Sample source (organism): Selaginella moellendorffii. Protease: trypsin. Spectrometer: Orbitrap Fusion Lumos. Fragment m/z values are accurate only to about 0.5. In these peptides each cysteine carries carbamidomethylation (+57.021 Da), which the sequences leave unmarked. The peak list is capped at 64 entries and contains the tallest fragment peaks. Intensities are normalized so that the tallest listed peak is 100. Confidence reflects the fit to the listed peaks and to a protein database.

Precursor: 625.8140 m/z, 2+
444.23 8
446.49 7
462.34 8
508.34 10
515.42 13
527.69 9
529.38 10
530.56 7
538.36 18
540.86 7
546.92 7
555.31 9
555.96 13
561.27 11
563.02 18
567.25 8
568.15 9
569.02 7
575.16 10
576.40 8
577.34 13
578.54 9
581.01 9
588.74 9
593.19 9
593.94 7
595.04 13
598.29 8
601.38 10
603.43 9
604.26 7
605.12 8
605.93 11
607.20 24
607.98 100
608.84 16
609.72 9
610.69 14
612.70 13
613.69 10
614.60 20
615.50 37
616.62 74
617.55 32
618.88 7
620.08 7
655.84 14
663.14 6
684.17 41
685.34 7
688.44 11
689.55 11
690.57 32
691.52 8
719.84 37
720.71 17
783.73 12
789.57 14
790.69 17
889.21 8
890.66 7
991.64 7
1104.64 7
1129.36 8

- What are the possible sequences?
  ASTTTVEVETGR (0.99)

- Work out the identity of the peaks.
  y10^2+ 546.92 | y5 or b6 561.27 | p-H2O^2+ 616.62 | y6 690.57 | y6 iso1 691.52 | y7 or b8 789.57

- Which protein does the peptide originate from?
  2-C-methyl-D-erythritol 2,4-cyclodiphosphate synthase (SELMODRAFT_130637, D8RDL1), residues 33 to 44.

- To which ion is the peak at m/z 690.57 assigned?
  mz=690.57; ion=y6; description=the last 6 residues (EVETGR), charge 1+